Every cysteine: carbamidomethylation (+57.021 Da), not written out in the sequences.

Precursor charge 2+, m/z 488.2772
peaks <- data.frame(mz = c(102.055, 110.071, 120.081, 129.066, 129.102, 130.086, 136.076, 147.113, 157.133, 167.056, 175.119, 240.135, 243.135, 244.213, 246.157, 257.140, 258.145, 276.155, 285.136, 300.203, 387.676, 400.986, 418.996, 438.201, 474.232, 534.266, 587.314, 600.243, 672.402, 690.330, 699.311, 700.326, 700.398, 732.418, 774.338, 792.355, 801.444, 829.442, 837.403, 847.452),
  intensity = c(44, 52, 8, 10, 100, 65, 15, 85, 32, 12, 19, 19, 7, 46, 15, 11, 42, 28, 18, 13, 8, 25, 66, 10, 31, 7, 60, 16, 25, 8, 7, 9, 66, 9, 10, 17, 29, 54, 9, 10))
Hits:
1. SRTEILEK	99%
Calculated mass: 974.5397 Da
From protein: Cortexillin, putative (EHI_104560, B1N341)
Residues: 193-200
Annotation: y1-H2O (129.102), y1 (147.113), b6 (700.398), y1-NH3 (130.086), b5 (587.314), b7 (829.442), immonium E (102.055), y2-H2O (258.145), b4 (474.232), a7 (801.444), y2 (276.155), a6 (672.402), y6 (732.418)
Probably co-isolated: HFGEEVEK, charge 2, m/z 487.73; its peaks: b2 (285.136), b5 (600.243), y6 (690.330), b6 (699.311), y7 (837.403)

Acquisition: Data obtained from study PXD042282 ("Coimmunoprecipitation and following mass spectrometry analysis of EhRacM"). The sample was obtained from Entamoeba histolytica HM-1:IMSS. Conditions of this sample: strain: HM-1:IMSS; material: trophozoites; genotype: empty vector (pEhEx-HA mock); treatment: DSP crosslinking; medium: BIS medium; extract: anti-HA co-immunoprecipitation eluate. Proteolytic enzyme: trypsin. Run on Orbitrap Fusion Lumos.